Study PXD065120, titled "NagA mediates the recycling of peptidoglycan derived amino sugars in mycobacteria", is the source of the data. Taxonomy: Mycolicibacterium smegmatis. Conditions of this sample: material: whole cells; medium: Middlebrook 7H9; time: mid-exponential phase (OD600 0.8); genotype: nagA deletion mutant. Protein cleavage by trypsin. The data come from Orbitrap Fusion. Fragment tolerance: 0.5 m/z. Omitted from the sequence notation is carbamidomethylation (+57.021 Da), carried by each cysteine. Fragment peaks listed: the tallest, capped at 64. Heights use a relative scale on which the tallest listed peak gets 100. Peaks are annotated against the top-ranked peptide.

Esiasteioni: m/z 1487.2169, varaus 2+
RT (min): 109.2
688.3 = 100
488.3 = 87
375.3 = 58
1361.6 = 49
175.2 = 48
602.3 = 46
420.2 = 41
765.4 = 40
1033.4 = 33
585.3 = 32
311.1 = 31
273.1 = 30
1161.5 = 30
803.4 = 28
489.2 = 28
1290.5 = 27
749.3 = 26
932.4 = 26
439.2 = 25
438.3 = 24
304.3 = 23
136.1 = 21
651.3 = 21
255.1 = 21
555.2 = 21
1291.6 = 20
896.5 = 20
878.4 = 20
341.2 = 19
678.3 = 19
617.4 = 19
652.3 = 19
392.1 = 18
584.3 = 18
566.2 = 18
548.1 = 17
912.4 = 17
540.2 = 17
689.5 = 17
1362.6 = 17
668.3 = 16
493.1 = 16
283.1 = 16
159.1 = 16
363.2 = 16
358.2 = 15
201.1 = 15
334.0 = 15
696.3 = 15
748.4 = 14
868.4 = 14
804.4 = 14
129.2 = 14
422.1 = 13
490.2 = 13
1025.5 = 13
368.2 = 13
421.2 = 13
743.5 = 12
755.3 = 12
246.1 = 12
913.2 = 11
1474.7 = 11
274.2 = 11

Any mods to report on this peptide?
No modification to report.

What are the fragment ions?
y1 at 175.2, y2 at 304.3, y3 at 375.3, y4 at 488.3, y5 at 617.4, y6 at 688.3, y7 at 803.4, y8 at 932.4, y9 at 1033.4, y10 at 1161.5, y11 at 1290.5, y12 at 1361.6, y13 at 1474.7, b3 at 273.1, b4 at 420.2, b6 at 696.3, b8 at 896.5, y3-NH3 at 358.2, b3-H2O at 255.1, b5-NH3 at 566.2, b6-H2O at 678.3, b7-H2O at 765.4, b8-H2O at 878.4, b9-H2O at 1025.5, a4 at 392.1, a5 at 555.2, a6 at 668.3, a7 at 755.3, a8 at 868.4, immonium Y at 136.1, immonium W at 159.1, b4+i at 421.2, y4+i at 489.2, y6+i at 689.5, y7+i at 804.4, y11+i at 1291.6, y12+i at 1362.6

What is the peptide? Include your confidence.
GSQFYLSLFWAQALAEQTEDAELAER
Match confidence: confident